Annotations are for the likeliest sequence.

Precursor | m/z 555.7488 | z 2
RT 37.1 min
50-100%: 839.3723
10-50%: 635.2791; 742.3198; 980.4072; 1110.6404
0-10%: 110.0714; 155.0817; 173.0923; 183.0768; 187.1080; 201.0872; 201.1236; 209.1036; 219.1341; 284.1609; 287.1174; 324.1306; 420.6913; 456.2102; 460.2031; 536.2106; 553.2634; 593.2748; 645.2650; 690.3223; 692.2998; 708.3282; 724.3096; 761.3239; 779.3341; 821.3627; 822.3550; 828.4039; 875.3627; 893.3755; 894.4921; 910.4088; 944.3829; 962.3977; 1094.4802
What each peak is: 287.1174 (y2), 645.2650 (y6), 742.3198 (y7), 839.3723 (y8), 910.4088 (y9), 201.0872 (b2), 724.3096 (y7-18), 821.3627 (y8-18), 183.0768 (b2-18), 173.0923 (a2), 155.0817 (internal-PG), 187.1080 (internal-SV), 456.2102 (internal-PGSVD), 553.2634 (internal-PPGSVD), 110.0714 (Imm-H)
Putative peptide: EAAPPGSVDHM 99%
Modifications: none
Elemental formula: C46H71N13O17S
Monoisotopic mass: 1109.4812 Da
Error: +1.7 ppm
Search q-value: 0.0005
Protein match: Cingulin (CGN, Q9P2M7)
Position in protein: 304-314
Organism: Homo sapiens
Neutral mass: 1109.483 Da
Order taken from the database: E1-A2, G6-D9, H10-M11
Looks chimeric with: AHDPDVGSNSL/2 at m/z 556.25, with 209.1036 (b2), 219.1341 (y2), 324.1306 (b3), 536.2106 (b5), 635.2791 (b6), 692.2998 (b7), 779.3341 (b8), 893.3755 (b9), 980.4072 (b10)

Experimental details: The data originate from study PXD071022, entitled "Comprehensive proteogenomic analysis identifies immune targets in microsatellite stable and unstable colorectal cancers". Species sampled: Homo sapiens. Recorded for this sample: material: primary tumor tissue (colon); clinical group: colorectal adenocarcinoma; extract: HLA class I peptides (W6/32 immunoprecipitation). Data were acquired on peptides that had not been treated with a protease. Acquisition instrument: Orbitrap Ascend.